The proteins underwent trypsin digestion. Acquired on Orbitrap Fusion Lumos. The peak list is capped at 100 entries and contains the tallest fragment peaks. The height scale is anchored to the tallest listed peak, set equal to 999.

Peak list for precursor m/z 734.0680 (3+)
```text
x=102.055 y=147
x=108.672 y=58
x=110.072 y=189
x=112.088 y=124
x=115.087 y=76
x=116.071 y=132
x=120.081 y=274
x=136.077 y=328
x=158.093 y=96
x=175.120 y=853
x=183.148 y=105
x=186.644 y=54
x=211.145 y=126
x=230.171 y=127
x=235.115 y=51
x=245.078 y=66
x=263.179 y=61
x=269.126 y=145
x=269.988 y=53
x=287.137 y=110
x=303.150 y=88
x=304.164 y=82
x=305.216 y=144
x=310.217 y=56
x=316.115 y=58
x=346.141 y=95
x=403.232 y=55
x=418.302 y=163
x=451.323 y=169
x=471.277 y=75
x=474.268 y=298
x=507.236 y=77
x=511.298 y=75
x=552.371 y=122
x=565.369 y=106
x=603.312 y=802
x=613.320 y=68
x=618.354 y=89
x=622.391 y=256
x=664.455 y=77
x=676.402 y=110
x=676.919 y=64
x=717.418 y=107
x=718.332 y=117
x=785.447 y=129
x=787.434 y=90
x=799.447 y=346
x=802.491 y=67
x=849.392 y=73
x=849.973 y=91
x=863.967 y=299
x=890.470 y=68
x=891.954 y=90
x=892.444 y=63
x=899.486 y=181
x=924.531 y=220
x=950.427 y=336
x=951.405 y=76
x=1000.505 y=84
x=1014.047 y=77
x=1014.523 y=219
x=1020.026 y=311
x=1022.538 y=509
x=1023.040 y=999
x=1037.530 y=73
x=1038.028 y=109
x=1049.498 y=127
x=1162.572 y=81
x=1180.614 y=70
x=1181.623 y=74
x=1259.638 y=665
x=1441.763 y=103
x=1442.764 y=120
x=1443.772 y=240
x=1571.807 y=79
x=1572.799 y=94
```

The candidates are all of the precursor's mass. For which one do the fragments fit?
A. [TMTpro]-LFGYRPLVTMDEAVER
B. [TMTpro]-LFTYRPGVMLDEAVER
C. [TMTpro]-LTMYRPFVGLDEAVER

A - [TMTpro]-LFGYRPLVTMDEAVER. Per candidate, the matched b and y ions number 21 for A, 12 for B and 11 for C.

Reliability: near certain, 99%
What each peak is: 102.055 = imm E, 112.088 = imm R-NH3, 120.081 = imm F, 136.077 = imm Y, 158.093 = y1-NH3, 175.120 = y1, 183.148 = internal PL-CO, 211.145 = internal PL, 245.078 = internal DE, 287.137 = y2-NH3, 304.164 = y2, 305.216 = cleaved tag, 316.115 = internal DEA, 403.232 = y3, 418.302 = b1, 471.277 = b5++, 474.268 = y4, 511.298 = b6-NH3++, 565.369 = b2, 603.312 = y5, 622.391 = b3, 676.402 = b9++, 718.332 = y6, 785.447 = b4, 799.447 = b11++, 849.392 = y7, 863.967 = b12++, 890.470 = b13-H2O++, 891.954 = y15++, 899.486 = b13++, 924.531 = b5-NH3, 950.427 = y8, 1049.498 = y9, 1162.572 = y10, 1259.638 = y11